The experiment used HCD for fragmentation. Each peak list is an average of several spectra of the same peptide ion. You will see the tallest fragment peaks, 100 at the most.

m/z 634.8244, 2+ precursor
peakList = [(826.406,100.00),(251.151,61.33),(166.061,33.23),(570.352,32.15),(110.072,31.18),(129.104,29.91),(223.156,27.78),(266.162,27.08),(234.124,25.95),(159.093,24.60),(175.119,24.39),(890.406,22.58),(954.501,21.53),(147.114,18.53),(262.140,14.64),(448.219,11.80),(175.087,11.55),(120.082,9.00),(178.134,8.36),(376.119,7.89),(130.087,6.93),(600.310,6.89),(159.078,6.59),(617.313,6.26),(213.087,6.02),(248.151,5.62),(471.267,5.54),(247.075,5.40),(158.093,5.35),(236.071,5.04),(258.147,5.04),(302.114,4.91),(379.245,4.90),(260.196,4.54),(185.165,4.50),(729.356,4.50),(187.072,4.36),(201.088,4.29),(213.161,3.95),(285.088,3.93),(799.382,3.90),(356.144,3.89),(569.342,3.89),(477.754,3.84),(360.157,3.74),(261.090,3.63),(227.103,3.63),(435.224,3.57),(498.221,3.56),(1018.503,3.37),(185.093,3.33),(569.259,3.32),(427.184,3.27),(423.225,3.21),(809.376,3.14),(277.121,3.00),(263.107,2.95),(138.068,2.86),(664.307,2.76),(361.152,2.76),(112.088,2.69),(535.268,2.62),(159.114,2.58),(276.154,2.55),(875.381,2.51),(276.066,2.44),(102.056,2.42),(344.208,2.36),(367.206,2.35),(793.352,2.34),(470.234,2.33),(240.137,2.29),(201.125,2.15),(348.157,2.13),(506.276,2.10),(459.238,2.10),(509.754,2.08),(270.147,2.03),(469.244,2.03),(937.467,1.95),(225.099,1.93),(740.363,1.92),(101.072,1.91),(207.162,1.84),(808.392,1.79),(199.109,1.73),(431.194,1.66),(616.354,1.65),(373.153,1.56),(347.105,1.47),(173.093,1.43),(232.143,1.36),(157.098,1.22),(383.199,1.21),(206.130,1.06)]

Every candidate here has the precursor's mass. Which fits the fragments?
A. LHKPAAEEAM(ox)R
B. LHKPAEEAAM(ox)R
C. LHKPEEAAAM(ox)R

LHKPEEAAAM(ox)R (C). Matched fragment ions of the b and y series: 7 for A, 7 for B and 9 for C.

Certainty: firm
Annotation:
102.056  Imm-E
110.072  Imm-H
112.088  Imm-R-NH3
158.093  y1-NH3
175.119  y1
223.156  a2
251.151  b2
356.144  int PEE
361.152  int AAAM(ox)
379.245  b3
427.184  int PEEA
471.267  y5-CH4SO
477.754  y9-CH4SO 2+
498.221  int PEEAA
509.754  y9 2+
535.268  y5
569.259  int PEEAAA
600.310  y6-CH4SO
664.307  y6
729.356  y7-CH4SO
793.352  y7
826.406  y8-CH4SO
890.406  y8
954.501  y9-CH4SO
1018.503  y9